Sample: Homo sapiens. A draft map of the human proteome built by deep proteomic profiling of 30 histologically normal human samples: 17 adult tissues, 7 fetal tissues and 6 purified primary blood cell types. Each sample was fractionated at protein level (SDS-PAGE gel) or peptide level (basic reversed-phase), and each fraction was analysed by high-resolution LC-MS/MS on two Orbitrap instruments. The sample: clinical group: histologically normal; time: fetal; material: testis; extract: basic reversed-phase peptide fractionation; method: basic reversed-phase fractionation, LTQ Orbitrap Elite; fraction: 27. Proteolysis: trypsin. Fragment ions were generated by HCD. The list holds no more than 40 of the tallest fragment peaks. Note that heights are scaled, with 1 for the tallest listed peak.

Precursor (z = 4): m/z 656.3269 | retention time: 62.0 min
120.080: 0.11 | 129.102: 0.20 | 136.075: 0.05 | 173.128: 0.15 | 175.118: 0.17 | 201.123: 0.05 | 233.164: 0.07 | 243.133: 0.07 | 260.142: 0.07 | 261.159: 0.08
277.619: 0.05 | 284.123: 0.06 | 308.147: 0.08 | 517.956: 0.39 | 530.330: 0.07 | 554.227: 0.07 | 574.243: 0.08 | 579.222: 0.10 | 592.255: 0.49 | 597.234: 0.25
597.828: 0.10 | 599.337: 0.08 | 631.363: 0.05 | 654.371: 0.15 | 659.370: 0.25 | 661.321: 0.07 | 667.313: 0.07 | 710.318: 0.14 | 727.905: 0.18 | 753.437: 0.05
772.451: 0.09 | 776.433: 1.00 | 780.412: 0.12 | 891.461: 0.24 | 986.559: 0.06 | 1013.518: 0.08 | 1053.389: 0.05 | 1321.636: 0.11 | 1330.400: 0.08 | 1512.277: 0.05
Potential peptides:
  [Carbamyl]-TNHSNIMDDPFIREHIEELLR: 99%
Precursor mass error: +4.9 ppm | Organism: Homo sapiens
Fragment ions: {"imm. F": 120.080, "y1": 175.118, "int. FI-28": 233.164, "int. IE": 243.133, "int. FI": 261.159, "y12^3": 517.956, "y4": 530.330, "b5-18": 579.222, "b5": 597.234, "y9^2": 597.828, "y10^2": 654.371, "y5": 659.370, "b6": 710.318, "y11^2": 727.905, "y6": 772.451, "y12^2": 776.433, "int. PFIREH": 780.412, "y14^2": 891.461, "y16^2": 1013.518, "b9-18": 1053.389}